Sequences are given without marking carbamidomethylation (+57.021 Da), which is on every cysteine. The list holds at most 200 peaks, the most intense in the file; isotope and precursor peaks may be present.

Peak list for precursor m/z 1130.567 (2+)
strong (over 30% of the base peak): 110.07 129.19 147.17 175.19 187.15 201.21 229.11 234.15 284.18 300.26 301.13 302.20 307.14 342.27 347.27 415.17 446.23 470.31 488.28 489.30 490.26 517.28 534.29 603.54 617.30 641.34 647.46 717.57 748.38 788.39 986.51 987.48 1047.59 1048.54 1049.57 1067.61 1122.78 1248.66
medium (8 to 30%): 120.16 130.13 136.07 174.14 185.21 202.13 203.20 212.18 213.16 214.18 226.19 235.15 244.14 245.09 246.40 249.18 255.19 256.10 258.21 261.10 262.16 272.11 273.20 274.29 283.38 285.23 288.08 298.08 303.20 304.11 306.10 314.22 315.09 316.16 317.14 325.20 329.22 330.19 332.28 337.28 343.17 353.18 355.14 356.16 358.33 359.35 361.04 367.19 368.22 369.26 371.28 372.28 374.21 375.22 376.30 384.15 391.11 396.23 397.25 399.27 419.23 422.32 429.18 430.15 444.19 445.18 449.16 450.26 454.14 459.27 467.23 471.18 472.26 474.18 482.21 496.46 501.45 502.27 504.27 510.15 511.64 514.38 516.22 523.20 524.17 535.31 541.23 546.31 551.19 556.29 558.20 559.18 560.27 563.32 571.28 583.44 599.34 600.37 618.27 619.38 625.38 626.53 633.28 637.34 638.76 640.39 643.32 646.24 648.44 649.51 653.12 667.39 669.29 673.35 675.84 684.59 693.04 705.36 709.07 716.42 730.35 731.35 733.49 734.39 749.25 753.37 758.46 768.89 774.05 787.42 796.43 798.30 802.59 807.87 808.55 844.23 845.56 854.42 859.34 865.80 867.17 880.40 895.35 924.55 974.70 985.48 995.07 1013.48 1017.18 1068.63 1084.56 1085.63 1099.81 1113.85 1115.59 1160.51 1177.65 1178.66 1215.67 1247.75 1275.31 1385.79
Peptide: DLSW(+31.99)ITQHAEPYAIDITVR, 0.90
Modified residues: dioxidation on W4
Share of listed intensity explained: 17%
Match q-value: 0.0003
Fragment matches:
110.07,imm H
136.07,imm Y
175.19,y1
201.21,a2
229.11,b2
274.29,y2
288.08,a3
316.16,b3
375.22,y3
488.28,y4
516.22,b4-H2O
534.29,b4
535.31,b4 iso1
603.54,y5
716.42,y6
730.35,b6-H2O
748.38,b6
787.42,y7
859.34,b7-NH3
985.48,a8
1013.48,b8
1047.59,y9
1084.56,b9
1085.63,b9 iso1
1247.75,y11

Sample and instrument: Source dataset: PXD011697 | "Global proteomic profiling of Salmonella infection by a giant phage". Experimental condition: organism: Salmonella enterica serovar Typhimurium; material: cells; medium: M9CA medium with glucose. Digestion of the proteins employed trypsin. The instrument used was Orbitrap Fusion Lumos. The fragment scans are low resolution (about ±0.5 m/z).